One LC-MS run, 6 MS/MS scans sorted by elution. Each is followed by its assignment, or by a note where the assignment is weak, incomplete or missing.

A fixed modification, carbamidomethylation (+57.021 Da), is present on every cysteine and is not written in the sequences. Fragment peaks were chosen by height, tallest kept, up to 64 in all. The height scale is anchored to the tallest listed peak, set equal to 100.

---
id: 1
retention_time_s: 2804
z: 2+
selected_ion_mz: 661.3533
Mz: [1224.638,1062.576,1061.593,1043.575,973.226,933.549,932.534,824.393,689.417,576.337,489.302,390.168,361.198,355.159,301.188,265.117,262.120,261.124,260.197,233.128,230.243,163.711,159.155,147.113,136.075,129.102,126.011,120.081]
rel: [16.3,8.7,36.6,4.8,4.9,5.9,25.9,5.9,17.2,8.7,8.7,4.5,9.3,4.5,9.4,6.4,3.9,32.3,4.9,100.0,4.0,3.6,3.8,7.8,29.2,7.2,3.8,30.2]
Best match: PYEGSVLSTQLK (high, 99%)
Modifications: none | Calculated monoisotopic mass: 1320.6925 Da | Order taken from the database: G4-V6, T9-Q10
Matched peaks:
* 147.113 = y1 +K
* 260.197 = y2 +L
* 489.302 = y4 +TQ
* 576.337 = y5 +S
* 689.417 = y6 +L
* 932.534 = y9 +GSV
* 1061.593 = y10 +E
* 1224.638 = y11 +Y
* 261.124 = b2 +PY
* 390.168 = b3 +E
* 129.102 = y1-H2O
* 1043.575 = y10-H2O
* 233.128 = a2
* 136.075 = Y immonium

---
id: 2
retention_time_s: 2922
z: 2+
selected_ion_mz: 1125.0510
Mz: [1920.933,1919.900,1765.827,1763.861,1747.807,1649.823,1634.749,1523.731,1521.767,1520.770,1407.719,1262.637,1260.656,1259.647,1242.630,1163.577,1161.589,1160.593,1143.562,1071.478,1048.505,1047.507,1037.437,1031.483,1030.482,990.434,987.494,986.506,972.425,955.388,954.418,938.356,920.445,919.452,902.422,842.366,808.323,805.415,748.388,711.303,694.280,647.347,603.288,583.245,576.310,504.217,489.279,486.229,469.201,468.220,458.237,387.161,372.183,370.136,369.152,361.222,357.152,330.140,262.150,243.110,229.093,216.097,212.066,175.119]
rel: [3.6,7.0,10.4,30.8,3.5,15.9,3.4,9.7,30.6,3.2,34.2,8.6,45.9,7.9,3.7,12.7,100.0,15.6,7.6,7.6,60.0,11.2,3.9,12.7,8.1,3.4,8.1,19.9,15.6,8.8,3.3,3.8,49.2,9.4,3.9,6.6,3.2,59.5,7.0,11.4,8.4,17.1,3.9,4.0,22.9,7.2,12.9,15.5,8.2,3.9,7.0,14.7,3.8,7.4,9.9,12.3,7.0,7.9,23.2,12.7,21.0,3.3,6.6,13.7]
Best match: NNTGVNQNFVLQN(+0.98)GTASQVSR (high, 99%)
Modifications: deamidation on N13 | Calculated monoisotopic mass: 2248.0832 Da | Order taken from the database: none
Matched peaks:
* 175.119 = y1 +R
* 262.150 = y2 +S
* 361.222 = y3 +V
* 489.279 = y4 +Q
* 576.310 = y5 +S
* 647.347 = y6 +A
* 748.388 = y7 +T
* 805.415 = y8 +G
* 920.445 = y9 +N(+0.98)
* 1048.505 = y10 +Q
* 1161.589 = y11 +L
* 1260.656 = y12 +V
* 1407.719 = y13 +F
* 1521.767 = y14 +N
* 1649.823 = y15 +Q
* 1763.861 = y16 +N
* 229.093 = b2 +NN
* 330.140 = b3 +T
* 387.161 = b4 +G
* 486.229 = b5 +V
* 842.366 = b8 +NQN
* 902.422 = y9-H2O
* 1030.482 = y10-H2O
* 1031.483 = y10-NH3
* 1143.562 = y11-H2O
* 1242.630 = y12-H2O
* 212.066 = b2-NH3
* 369.152 = b4-H2O
* 370.136 = b4-NH3
* 468.220 = b5-H2O
* 469.201 = b5-NH3
* 583.245 = b6-NH3
* 711.303 = b7-NH3
* 972.425 = b9-NH3
* 1071.478 = b10-NH3
* 458.237 = a5
* 216.097 = int NT
* 243.110 = int NQ
* 357.152 = int NQN
* 504.217 = int NQNF

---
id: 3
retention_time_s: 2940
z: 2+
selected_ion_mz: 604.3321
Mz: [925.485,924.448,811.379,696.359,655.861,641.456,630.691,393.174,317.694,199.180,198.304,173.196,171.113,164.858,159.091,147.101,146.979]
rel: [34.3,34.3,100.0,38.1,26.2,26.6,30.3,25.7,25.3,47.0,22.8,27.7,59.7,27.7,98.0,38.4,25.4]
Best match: VAIIDTGVEYK (fairly high, 85%)
Modifications: none | Calculated monoisotopic mass: 1206.6496 Da | Order taken from the database: V1-A2, T6-K11
Matched peaks:
* 696.359 = y6
* 811.379 = y7 +D
* 171.113 = b2 +VA

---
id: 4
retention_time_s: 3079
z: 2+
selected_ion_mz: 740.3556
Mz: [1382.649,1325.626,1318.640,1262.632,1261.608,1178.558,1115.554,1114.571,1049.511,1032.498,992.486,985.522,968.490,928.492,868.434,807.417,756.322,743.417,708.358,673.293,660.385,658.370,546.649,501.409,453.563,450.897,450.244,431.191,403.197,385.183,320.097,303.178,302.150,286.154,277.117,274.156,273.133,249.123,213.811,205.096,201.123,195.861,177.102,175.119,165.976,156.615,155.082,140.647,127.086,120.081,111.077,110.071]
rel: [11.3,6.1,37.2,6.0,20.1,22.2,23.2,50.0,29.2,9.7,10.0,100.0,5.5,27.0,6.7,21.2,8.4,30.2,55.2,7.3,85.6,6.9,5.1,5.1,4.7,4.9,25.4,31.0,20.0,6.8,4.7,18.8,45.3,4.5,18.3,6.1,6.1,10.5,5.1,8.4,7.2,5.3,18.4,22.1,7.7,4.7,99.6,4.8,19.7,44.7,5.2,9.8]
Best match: PGFEGGQM(+15.99)PLFQR (high, 99%)
Modifications: oxidation on M8 | Calculated monoisotopic mass: 1478.6976 Da | Order taken from the database: G6-Q7, P9-L10
Matched peaks:
* 175.119 = y1 +R
* 303.178 = y2 +Q
* 450.244 = y3 +F
* 660.385 = y5 +PL
* 807.417 = y6 +M(+15.99)
* 992.486 = y8 +GQ
* 1049.511 = y9 +G
* 1178.558 = y10 +E
* 1325.626 = y11 +F
* 1382.649 = y12 +G
* 155.082 = b2 +PG
* 302.150 = b3 +F
* 431.191 = b4 +E
* 673.293 = b7 +GGQ
* 286.154 = y2-NH3
* 743.417 = y6-CH4SO
* 928.492 = y8-CH4SO
* 985.522 = y9-CH4SO
* 1032.498 = y9-NH3
* 127.086 = a2
* 274.156 = a3
* 403.197 = a4
* 708.358 = precursor-CH4SO²⁺
* 177.102 = int GF-CO
* 205.096 = int GF
* 249.123 = int FE-CO
* 277.117 = int FE
* 120.081 = F immonium

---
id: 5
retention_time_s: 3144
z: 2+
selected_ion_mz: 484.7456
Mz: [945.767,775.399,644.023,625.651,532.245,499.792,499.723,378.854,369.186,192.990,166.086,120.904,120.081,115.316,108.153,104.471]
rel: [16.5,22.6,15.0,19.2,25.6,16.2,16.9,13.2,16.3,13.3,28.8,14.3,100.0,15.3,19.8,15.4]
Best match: RPDYISAF (low, 55%)
Matched peaks:
* 166.086 = y1 +F
* 369.186 = b3 +RPD
* 532.245 = b4 +Y
* 120.081 = F immonium

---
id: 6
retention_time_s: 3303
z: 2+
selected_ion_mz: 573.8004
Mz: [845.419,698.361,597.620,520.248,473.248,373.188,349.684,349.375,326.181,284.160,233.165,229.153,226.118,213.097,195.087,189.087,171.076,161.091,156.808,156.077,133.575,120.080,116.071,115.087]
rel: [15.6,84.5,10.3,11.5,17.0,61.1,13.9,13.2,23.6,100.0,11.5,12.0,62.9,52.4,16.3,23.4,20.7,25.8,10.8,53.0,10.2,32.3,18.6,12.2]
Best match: STIFPQFIGH (high, 99%)
Modifications: none | Calculated monoisotopic mass: 1145.5869 Da | Order taken from the database: S1-T2, P5-Q6
Matched peaks:
* 156.077 = y1 +H
* 213.097 = y2 +G
* 326.181 = y3 +I
* 473.248 = y4 +F
* 698.361 = y6 +PQ
* 349.684 = y6²⁺
* 845.419 = y7 +F
* 189.087 = b2 +ST
* 195.087 = y2-H2O
* 171.076 = b2-H2O
* 284.160 = b3-H2O
* 161.091 = a2
* 226.118 = int PQ
* 373.188 = int FPQ
* 120.080 = F immonium

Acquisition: Origin (species): Bacillus amyloliquefaciens. Shotgun proteomic profiling of the secreted proteins of the biocontrol strain Bacillus amyloliquefaciens Ba168 to identify antimicrobial proteins active against apple blue mold (Penicillium expansum). A single culture supernatant protein sample was analysed; no comparative groups. Sample details: strain: Ba168 (CGMCC 6462); material: culture supernatant proteins; medium: inorganic nitrogen medium (glucose, ammonium sulfate); time: 72 h; extract: ammonium sulfate precipitate, tryptic digest. Protein cleavage by trypsin. Recorded on Q Exactive.